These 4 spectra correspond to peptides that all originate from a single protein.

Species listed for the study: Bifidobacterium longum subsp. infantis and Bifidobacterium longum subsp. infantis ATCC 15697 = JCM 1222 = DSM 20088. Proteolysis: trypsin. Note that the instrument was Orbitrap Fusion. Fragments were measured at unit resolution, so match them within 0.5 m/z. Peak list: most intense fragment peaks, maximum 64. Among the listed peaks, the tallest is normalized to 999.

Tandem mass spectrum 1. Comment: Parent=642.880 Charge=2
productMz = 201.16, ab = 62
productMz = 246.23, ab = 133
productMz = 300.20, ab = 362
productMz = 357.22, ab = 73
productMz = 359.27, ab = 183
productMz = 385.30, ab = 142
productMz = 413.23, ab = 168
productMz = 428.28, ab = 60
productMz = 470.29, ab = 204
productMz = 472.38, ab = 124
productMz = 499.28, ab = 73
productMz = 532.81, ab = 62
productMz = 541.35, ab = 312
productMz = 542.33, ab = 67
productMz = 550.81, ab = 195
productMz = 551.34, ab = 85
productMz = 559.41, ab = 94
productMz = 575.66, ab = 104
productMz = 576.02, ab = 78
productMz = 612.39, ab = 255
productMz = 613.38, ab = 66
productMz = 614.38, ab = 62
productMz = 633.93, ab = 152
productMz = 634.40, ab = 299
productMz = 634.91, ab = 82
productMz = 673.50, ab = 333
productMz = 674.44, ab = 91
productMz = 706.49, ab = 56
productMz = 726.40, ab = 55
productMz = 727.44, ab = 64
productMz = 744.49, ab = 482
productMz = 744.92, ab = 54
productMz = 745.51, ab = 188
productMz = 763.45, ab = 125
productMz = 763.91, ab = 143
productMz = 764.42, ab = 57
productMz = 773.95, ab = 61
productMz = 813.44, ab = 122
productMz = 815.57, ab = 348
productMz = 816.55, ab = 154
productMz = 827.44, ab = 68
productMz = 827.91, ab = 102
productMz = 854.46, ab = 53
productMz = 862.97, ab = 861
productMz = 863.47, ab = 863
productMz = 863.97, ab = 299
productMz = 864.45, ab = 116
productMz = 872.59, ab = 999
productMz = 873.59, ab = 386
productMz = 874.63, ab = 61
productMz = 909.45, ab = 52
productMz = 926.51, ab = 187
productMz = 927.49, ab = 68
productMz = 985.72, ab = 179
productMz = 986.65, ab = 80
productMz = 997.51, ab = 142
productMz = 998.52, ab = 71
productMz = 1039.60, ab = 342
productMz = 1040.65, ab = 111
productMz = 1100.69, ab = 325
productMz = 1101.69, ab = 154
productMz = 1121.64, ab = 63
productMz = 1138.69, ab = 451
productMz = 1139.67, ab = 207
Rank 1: AIDLGAANSLLVK 90% or GIELGAANSLLVK 10%
Fragment ions, taking the likeliest candidate: [(246.23, "y2"), (300.20, "b3"), (359.27, "y3"), (385.30, "a4"), (413.23, "b4"), (470.29, "b5"), (472.38, "y4"), (541.35, "b6"), (550.81, "y11 2+"), (559.41, "y5"), (612.39, "b7"), (613.38, "b7 isotope"), (633.93, "p-H2O 2+"), (673.50, "y6"), (674.44, "y6 isotope"), (726.40, "b8"), (727.44, "y7-NH3"), (744.49, "y7"), (813.44, "b9"), (815.57, "y8"), (816.55, "y8 isotope"), (854.46, "y9-H2O"), (872.59, "y9"), (873.59, "y9 isotope"), (909.45, "b10-NH3"), (926.51, "b10"), (927.49, "b10 isotope"), (985.72, "y10"), (986.65, "y10 isotope"), (1039.60, "b11"), (1040.65, "b11 isotope"), (1100.69, "y11"), (1101.69, "y11 isotope"), (1121.64, "b12-NH3"), (1138.69, "b12"), (1139.67, "b12 isotope")]

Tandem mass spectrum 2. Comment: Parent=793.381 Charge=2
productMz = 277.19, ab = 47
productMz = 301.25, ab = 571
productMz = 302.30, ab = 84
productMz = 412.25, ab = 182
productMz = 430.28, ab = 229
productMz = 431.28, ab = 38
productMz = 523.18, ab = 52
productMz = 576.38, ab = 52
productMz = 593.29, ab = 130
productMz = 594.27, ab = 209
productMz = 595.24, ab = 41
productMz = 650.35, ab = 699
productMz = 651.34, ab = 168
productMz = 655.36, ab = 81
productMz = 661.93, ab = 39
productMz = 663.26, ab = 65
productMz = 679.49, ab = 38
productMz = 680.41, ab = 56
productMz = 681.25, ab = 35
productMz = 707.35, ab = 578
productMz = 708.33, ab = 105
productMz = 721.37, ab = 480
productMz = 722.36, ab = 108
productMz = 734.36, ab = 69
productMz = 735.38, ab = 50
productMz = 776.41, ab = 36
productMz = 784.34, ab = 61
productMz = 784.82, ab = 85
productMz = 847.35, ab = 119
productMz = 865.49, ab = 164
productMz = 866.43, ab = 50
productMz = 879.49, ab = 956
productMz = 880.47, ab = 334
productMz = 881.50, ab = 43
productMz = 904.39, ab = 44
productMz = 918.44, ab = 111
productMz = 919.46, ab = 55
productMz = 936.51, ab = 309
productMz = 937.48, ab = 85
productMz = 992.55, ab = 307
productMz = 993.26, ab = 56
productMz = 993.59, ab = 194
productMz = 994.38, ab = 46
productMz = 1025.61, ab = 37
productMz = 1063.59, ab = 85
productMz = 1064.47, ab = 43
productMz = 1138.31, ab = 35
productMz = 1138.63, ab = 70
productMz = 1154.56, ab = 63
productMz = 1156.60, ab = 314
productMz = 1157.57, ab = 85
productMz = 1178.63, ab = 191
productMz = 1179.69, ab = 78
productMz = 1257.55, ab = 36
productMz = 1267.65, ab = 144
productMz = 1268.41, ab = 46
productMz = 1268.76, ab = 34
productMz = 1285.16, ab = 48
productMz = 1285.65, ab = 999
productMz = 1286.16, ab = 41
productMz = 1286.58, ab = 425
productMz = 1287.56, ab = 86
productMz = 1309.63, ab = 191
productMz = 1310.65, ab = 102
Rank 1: YIMDAISAAGYEPGK 99%
Fragment ions: [(277.19, "b2"), (301.25, "y3"), (412.25, "y4-H2O"), (430.28, "y4"), (431.28, "y4 isotope"), (523.18, "b4"), (593.29, "y5"), (594.27, "b5"), (595.24, "b5 isotope"), (650.35, "y6"), (651.34, "y6 isotope"), (655.36, "y13 2+"), (679.49, "a6"), (707.35, "b6"), (708.33, "b6 isotope"), (721.37, "y7"), (722.36, "y7 isotope"), (776.41, "b7-H2O"), (784.34, "p-H2O 2+"), (865.49, "b8"), (866.43, "b8 isotope"), (879.49, "y9"), (880.47, "y9 isotope"), (918.44, "b9-H2O"), (919.46, "b9-H2O isotope"), (936.51, "b9"), (937.48, "b9 isotope"), (992.55, "y10"), (1063.59, "y11"), (1064.47, "y11 isotope"), (1138.63, "b11-H2O"), (1156.60, "b11"), (1157.57, "b11 isotope"), (1178.63, "y12"), (1179.69, "y12 isotope"), (1257.55, "a12"), (1267.65, "b12-H2O"), (1285.65, "b12"), (1309.63, "y13"), (1310.65, "y13 isotope")]

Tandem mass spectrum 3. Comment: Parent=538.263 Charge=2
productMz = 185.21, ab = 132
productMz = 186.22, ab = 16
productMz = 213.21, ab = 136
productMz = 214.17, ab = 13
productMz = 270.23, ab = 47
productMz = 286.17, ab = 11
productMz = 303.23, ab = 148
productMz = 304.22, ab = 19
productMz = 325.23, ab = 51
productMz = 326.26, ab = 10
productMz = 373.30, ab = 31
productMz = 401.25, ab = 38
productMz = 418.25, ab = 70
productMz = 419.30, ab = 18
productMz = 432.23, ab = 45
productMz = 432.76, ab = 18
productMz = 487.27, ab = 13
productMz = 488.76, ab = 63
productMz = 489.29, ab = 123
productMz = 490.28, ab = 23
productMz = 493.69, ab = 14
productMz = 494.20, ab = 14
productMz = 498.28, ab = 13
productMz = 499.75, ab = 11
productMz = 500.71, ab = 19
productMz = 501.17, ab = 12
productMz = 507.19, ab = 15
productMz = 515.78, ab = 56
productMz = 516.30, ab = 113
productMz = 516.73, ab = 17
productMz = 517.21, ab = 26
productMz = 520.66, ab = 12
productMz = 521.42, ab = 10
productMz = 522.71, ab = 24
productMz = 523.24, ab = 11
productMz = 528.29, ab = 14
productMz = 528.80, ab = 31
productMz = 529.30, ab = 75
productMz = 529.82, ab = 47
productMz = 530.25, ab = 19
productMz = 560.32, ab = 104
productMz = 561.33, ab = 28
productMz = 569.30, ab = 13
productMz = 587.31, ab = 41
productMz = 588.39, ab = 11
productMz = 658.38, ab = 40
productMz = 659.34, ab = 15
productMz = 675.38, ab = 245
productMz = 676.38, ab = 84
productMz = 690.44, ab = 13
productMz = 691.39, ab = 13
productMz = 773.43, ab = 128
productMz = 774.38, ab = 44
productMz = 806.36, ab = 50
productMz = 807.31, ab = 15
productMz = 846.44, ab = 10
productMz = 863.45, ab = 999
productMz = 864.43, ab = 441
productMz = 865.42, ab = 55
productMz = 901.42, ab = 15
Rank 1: VIGMDAADQR 99%
Fragment ions: [(185.21, "a2"), (213.21, "b2"), (270.23, "b3"), (303.23, "y2"), (373.30, "a4"), (418.25, "y3"), (419.30, "y3 isotope"), (432.23, "y8 2+"), (488.76, "y9 2+"), (489.29, "y4"), (490.28, "y4 isotope"), (516.30, "b5"), (529.30, "p-H2O 2+"), (560.32, "y5"), (561.33, "y5 isotope"), (587.31, "b6"), (588.39, "b6 isotope"), (658.38, "b7"), (659.34, "b7 isotope"), (675.38, "y6"), (676.38, "y6 isotope"), (773.43, "b8"), (774.38, "b8 isotope"), (806.36, "y7"), (807.31, "y7 isotope"), (863.45, "y8"), (864.43, "y8 isotope")]

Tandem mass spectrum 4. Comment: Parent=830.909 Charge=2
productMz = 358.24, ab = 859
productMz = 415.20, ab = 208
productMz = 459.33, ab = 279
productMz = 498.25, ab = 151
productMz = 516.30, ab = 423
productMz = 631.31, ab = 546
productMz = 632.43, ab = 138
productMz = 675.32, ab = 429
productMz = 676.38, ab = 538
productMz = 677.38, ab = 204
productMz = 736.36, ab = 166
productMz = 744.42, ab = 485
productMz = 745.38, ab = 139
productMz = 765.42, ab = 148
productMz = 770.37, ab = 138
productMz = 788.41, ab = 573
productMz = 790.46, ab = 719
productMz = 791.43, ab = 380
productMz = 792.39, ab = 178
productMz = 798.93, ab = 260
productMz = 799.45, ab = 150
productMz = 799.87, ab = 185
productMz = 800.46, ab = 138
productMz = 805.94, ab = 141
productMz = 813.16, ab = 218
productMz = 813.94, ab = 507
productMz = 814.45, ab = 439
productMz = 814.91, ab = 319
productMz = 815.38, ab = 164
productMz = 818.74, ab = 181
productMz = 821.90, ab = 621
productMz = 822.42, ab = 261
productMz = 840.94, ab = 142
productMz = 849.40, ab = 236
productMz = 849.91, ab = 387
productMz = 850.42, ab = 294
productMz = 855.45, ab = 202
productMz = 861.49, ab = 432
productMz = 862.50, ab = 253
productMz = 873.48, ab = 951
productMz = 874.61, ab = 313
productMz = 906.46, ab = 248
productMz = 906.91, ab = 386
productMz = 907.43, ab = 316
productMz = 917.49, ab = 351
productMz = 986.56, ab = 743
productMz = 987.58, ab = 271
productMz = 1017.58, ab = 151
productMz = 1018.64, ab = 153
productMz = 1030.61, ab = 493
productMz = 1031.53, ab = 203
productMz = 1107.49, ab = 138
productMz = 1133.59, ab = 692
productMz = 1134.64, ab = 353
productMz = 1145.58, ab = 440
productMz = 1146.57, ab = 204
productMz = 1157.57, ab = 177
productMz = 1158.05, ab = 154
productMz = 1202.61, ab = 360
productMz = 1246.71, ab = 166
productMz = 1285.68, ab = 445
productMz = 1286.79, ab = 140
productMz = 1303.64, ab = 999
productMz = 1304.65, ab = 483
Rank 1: ALDDLM(+15.99)IELDGTPNK 99%
Fragment ions: [(358.24, "y3"), (415.20, "b4"), (459.33, "y4"), (498.25, "y5-H2O"), (516.30, "y5"), (631.31, "y6"), (632.43, "y6 isotope"), (675.32, "b6"), (744.42, "y7"), (745.38, "y7 isotope"), (770.37, "b7-H2O"), (788.41, "b7"), (821.90, "p-H2O 2+"), (855.45, "y8-H2O"), (873.48, "y8"), (874.61, "y8 isotope"), (917.49, "b8"), (986.56, "y9"), (987.58, "y9 isotope"), (1030.61, "b9"), (1031.53, "b9 isotope"), (1133.59, "y10"), (1134.64, "y10 isotope"), (1145.58, "b10"), (1146.57, "b10 isotope"), (1202.61, "b11"), (1246.71, "y11"), (1285.68, "b12-H2O"), (1286.79, "b12-H2O isotope"), (1303.64, "b12"), (1304.65, "b12 isotope")]

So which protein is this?
Enolase (eno, B7GTK2, Bifidobacterium longum).

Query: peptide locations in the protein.
VIGMDAADQR (79-88), ALDDLMIELDGTPNK (89-103), YIMDAISAAGYEPGK (221-235), AIDLGAANSLLVK (325-337).

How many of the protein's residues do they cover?
Coverage by residue: 53 of 432 (12%).